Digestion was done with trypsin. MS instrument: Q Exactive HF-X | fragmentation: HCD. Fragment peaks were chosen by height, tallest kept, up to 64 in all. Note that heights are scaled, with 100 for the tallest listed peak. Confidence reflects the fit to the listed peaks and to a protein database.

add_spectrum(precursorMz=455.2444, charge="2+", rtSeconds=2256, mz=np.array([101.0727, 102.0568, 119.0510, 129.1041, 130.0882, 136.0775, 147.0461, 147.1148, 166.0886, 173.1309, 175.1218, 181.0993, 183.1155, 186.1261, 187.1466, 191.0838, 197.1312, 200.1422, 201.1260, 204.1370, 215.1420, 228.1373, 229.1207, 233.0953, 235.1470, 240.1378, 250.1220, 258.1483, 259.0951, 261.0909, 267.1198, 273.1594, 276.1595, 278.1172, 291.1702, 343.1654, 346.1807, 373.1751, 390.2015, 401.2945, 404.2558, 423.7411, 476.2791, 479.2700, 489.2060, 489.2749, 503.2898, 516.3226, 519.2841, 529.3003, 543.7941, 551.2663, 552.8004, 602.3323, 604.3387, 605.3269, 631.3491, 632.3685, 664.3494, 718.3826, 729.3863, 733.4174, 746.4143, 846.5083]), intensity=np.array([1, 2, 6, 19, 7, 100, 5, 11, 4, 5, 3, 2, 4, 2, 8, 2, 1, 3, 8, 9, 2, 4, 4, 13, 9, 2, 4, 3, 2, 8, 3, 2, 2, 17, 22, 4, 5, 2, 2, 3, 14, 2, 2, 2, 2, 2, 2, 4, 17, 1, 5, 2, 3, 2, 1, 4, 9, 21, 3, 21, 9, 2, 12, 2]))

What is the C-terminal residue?
Lysine (K).

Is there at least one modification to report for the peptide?
None to report.

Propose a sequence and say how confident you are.
YNIDISGK
ID confidence: 0.99
Runners-up: nothing close

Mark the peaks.
129.1041	y1-H2O
130.0882	y1-NH3
136.0775	Imm-Y
147.1148	y1
173.1309	IS-CO internal
183.1155	IS-H2O internal
186.1261	y2-H2O
200.1422	NI-CO internal
201.1260	IS internal
204.1370	y2
228.1373	NI internal
229.1207	ID internal
240.1378	ISG-H2O internal
250.1220	a2
258.1483	ISG internal
261.0909	b2-NH3
273.1594	y3-H2O
278.1172	b2
291.1702	y3
343.1654	NID internal
373.1751	DISG internal
404.2558	y4
489.2060	b4-NH3
519.2841	y5
632.3685	y6
729.3863	y7-NH3
746.4143	y7

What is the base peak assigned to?
The ion at m/z 136.0775 is Imm-Y, corresponding to the immonium ion of tyrosine.

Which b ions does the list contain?
b2.

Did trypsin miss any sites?
No site was missed.

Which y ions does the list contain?
y1, y2, y3, y4, y5, y6 and y7.